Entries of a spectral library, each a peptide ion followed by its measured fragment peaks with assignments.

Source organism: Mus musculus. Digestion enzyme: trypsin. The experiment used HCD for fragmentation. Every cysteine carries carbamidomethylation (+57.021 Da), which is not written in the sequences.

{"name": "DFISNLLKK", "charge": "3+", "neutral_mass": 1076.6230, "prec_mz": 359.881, "peak_list": [[235.108,1.00,"a2"],[120.081,0.74,"F immonium"],[129.102,0.43,"y1-H2O"],[315.166,0.31,"internal-ISN"],[175.087,0.29],[202.082,0.28,"internal-SN"],[702.450,0.27,"y6"],[275.207,0.20,"y2"],[388.291,0.13,"y3"],[242.186,0.13,"internal-LK"],[130.065,0.12],[217.097,0.11],[147.113,0.11,"y1"],[351.729,0.10,"y6^2+"],[615.419,0.10,"y5"],[190.086,0.10],[172.076,0.10],[173.128,0.10,"internal-IS-CO"],[130.086,0.09,"y1-NH3"],[501.377,0.09,"y4"],[233.165,0.07],[157.061,0.07],[263.102,0.07,"b2"],[245.092,0.06,"b2-H2O"],[200.139,0.05,"internal-NL-CO"],[428.252,0.05,"internal-ISNL"],[257.197,0.05,"y2-H2O"],[218.081,0.05],[271.144,0.04],[228.134,0.04,"internal-NL"],[200.070,0.04],[313.154,0.04],[201.123,0.04,"internal-IS"],[400.255,0.04],[115.050,0.04],[383.229,0.03],[297.155,0.03,"internal-ISN-H2O"],[598.391,0.03,"y5-NH3"],[103.055,0.03],[185.056,0.03]]}
Chance of being right: 0.99

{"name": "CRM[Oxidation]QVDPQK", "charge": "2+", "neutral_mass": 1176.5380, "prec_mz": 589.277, "peak_list": [[742.330,1.00,"b6-CH4SO"],[101.071,0.59,"Q immonium"],[129.102,0.58,"y1-H2O"],[372.224,0.50,"y3"],[147.113,0.50,"y1"],[226.119,0.43],[130.086,0.39,"y1-NH3"],[258.145,0.31,"y2-NH3"],[806.328,0.29,"b6"],[461.235,0.28],[216.098,0.22],[390.198,0.22],[337.187,0.21],[789.410,0.18],[131.082,0.16],[115.087,0.15],[574.319,0.15],[183.113,0.14],[890.458,0.14],[240.134,0.13],[200.139,0.13],[159.077,0.12],[198.124,0.11],[257.161,0.10,"y2-H2O"],[299.135,0.10],[198.088,0.10],[276.155,0.09],[212.103,0.09],[557.275,0.09,"precursor-CH4SO^2+"],[275.172,0.08,"y2"],[102.055,0.08],[373.171,0.08],[670.344,0.08],[105.066,0.08],[185.092,0.08],[685.353,0.08],[213.088,0.07],[317.144,0.07],[269.124,0.07],[141.066,0.07]]}
Chance of being right: 0.99

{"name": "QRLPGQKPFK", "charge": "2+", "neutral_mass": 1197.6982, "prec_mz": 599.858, "peak_list": [[129.102,1.00,"y1-H2O"],[808.478,0.91,"b7"],[391.234,0.69,"y3"],[217.134,0.58,"internal-PF-CO"],[697.410,0.50],[147.113,0.48,"y1"],[294.181,0.42,"y2"],[245.129,0.33,"internal-PF"],[680.383,0.32,"b6"],[285.167,0.30,"b2"],[268.140,0.30,"b2-NH3"],[130.086,0.27,"y1-NH3"],[187.144,0.26],[136.076,0.23],[453.269,0.23,"b8^2+"],[283.140,0.22,"internal-PGQ"],[411.235,0.21,"internal-PGQK"],[398.251,0.20,"b3"],[652.389,0.18,"a6"],[120.081,0.16,"F immonium"],[263.139,0.16],[101.071,0.14,"a1"],[240.134,0.14],[801.461,0.13,"y7"],[791.453,0.13,"b7-NH3"],[590.851,0.11,"precursor-H2O^2+"],[381.224,0.11,"b3-NH3"],[157.134,0.11],[322.684,0.11],[552.326,0.11,"b5"],[373.223,0.10,"y3-H2O"],[110.072,0.10],[370.256,0.10,"a3"],[591.345,0.10,"precursor-NH3^2+"],[251.114,0.09],[790.467,0.09,"b7-H2O"],[276.171,0.09,"y2-H2O"],[775.396,0.09],[226.119,0.09],[644.362,0.08]]}
Chance of being right: 0.99